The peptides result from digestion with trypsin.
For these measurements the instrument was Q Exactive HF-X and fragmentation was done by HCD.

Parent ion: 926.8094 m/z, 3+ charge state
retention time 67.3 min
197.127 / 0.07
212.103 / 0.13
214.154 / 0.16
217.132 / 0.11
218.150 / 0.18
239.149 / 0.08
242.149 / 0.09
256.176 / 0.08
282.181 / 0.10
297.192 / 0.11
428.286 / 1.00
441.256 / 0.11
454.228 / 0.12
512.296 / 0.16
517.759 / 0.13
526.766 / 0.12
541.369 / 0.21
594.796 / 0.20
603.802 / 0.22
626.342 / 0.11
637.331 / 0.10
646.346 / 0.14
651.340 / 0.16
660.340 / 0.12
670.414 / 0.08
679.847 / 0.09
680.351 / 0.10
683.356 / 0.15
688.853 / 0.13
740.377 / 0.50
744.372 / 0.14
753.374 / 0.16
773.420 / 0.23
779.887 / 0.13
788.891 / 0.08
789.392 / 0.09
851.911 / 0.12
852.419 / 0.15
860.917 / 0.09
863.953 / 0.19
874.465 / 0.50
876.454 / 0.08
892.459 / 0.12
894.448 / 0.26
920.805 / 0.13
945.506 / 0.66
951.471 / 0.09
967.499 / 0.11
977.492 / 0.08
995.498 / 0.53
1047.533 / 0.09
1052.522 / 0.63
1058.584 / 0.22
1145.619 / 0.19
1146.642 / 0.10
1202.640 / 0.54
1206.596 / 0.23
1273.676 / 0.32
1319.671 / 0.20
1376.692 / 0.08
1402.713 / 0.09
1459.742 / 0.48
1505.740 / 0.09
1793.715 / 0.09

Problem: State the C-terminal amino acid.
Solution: K, lysine.

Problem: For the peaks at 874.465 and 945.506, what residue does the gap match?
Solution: With a residue mass of 71.037, alanine (A) matches the gap of 71.041.

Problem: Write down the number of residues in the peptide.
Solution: Number of residues: 31.

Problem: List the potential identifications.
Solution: VRGQAGGGGPGTGPGLGEAGSLATCELPLAK
Est. probability: 99%

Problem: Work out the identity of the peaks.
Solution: 212.103 is internal GGP, 218.150 is y2, 239.149 is b2-NH3, 256.176 is b2, 282.181 is internal PLA, 428.286 is y4, 441.256 is b4, 454.228 is internal PGLGE, 512.296 is b5, 517.759 is b13-H2O++, 526.766 is b13++, 541.369 is y5, 594.796 is b15-H2O++, 603.802 is b15++, 626.342 is b7, 651.340 is b16-H2O++, 660.340 is b16++, 670.414 is y6, 679.847 is b17-H2O++, 680.351 is b17-H2O++ iso1, 683.356 is b8, 688.853 is b17++, 740.377 is b9, 744.372 is b18-H2O++, 753.374 is b18++, 773.420 is y7, 779.887 is b19-H2O++, 788.891 is b19++, 789.392 is b19++ iso1, 851.911 is b21-H2O++, 852.419 is b21-H2O++ iso1, 860.917 is b21++, 863.953 is y18++, 874.465 is y8, 892.459 is y19++, 894.448 is b11, 920.805 is precursor-H2O+++, 945.506 is y9, 967.499 is a12, 977.492 is b12-H2O, 995.498 is b12, 1052.522 is b13, 1058.584 is y10, 1145.619 is y11, 1202.640 is y12, 1206.596 is b15, 1273.676 is y13, 1319.671 is b16, 1376.692 is b17, 1402.713 is y14, 1459.742 is y15, 1505.740 is b18

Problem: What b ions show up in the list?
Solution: b2, b4, b5, b7, b8, b9, b11, b12, b13, b15, b16, b17, b18, b19 and b21.

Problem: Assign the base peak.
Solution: Identity of m/z 428.286: y4 - the last 4 residues (PLAK), charge 1+.

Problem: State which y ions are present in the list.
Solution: y2, y4, y5, y6, y7, y8, y9, y10, y11, y12, y13, y14, y15, y18 and y19.

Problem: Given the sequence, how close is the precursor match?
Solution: The m/z calculates to 926.8116, so the error is -2.4 ppm.